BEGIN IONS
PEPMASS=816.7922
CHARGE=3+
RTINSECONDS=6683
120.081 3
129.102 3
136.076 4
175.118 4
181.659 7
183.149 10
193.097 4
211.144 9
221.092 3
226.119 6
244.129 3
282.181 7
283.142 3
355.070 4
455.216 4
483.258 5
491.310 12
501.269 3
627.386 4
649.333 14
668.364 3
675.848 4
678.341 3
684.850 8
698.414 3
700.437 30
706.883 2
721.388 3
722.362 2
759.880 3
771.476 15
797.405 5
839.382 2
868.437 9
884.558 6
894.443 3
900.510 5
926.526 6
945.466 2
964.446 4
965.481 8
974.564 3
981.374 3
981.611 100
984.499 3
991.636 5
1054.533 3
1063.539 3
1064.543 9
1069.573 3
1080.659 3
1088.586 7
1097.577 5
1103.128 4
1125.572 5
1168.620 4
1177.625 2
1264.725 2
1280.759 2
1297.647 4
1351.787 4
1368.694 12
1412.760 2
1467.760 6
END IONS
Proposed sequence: SGVGSLFAGAHIAEAVPLAPLTTLR - 99%
PTMs: none
Mass error: +0.5 ppm
Share of listed intensity explained: 67%
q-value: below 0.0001
Organism: Mycobacterium tuberculosis
Stretches of unproven order: S1-V3, G4-L6, F7-H11, P20-L24
Peak annotations: 120.081 (imm F); 175.118 (y1); 183.149 (int PL-CO); 211.144 (int PL); 226.119 (b3-H2O); 244.129 (b3); 282.181 (int PLA); 283.142 (b4-H2O); 483.258 (b6-H2O); 491.310 (y9 2+); 501.269 (b6); 649.333 (b14 2+); 675.848 (b15-H2O 2+); 684.850 (b15 2+); 700.437 (y6); 771.476 (y7); 884.558 (y8); 974.564 (y19 2+); 981.611 (y9); 984.499 (b11); 1097.577 (b12); 1103.128 (y22 2+); 1168.620 (b13); 1280.759 (y12); 1297.647 (b14); 1351.787 (y13); 1368.694 (b15); 1467.760 (b16)

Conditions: Sample organism: Mycobacterium tuberculosis H37Rv. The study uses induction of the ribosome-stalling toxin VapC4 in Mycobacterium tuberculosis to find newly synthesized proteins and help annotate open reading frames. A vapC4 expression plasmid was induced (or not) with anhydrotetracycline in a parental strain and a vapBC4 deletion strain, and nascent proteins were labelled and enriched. The digestion used trypsin. The instrument in this experiment was Orbitrap Eclipse.